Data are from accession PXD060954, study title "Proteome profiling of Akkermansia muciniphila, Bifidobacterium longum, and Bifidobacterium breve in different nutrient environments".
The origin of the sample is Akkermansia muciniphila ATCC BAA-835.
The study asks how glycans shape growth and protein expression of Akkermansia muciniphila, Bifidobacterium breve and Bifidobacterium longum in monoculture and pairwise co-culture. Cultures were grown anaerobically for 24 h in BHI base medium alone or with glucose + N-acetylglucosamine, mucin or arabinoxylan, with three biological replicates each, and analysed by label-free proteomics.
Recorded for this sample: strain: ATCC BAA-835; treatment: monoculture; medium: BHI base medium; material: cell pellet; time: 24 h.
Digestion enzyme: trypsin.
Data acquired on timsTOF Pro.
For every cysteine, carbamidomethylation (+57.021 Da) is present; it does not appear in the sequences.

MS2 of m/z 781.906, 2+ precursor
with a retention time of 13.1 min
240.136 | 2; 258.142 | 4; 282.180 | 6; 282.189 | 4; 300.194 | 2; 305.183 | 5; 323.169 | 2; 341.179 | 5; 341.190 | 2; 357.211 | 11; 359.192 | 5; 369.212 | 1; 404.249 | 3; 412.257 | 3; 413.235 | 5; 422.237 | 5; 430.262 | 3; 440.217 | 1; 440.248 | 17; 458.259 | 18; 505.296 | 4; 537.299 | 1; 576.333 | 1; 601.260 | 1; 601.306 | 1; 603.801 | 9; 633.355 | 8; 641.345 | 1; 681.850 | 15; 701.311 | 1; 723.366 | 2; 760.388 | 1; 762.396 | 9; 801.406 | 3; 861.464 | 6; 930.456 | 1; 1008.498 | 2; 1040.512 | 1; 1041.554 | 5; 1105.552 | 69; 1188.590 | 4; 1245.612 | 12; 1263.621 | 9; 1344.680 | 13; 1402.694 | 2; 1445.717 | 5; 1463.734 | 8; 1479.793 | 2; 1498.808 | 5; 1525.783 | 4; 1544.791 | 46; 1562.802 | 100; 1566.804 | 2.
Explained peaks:
m/z 305.183: y3 +SAK
m/z 404.249: y4 +V
m/z 505.296: y5 +T
m/z 576.333: y6 +A
m/z 633.355: y7 +G
m/z 762.396: y8 +E
m/z 861.464: y9 +V
m/z 1008.498: y10 +M(+15.99)
m/z 1105.552: y11 +P
m/z 603.801: y12^2+ +T
m/z 1263.621: y13 +G
m/z 681.850: y14^2+ +V
m/z 1463.734: y15 +T
m/z 300.194: b3 +VTV
m/z 357.211: b4 +G
m/z 458.259: b5 +T
m/z 930.456: b9
m/z 1041.554: y11-64
m/z 1188.590: y12-18
m/z 1245.612: y13-18
m/z 1344.680: y14-18
m/z 1445.717: y15-18
m/z 723.366: y15-18^2+
m/z 282.180: b3-18
m/z 440.248: b5-18
m/z 537.299: b6-18
m/z 1040.512: b11-18
m/z 430.262: a5
m/z 1562.802: parent
m/z 258.142: int(TVG)
m/z 359.192: int(TVGT)
m/z 601.260: int(PM(+15.99)VEGA)
Sequences that fit: {"VTVGTPM(+15.99)VEGATVSAK": "near certain, 99%"}
Modifications: oxidation on M7
Formula: C66H115N17O24S
Calculated mass: 1561.8022 Da
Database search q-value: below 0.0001
Protein match: Large ribosomal subunit protein bL21 (rplU, B2UNV2)
Species: Akkermansia muciniphila
Observed mass: 1561.797 Da
Order not fixed by the main ion series: S14-K16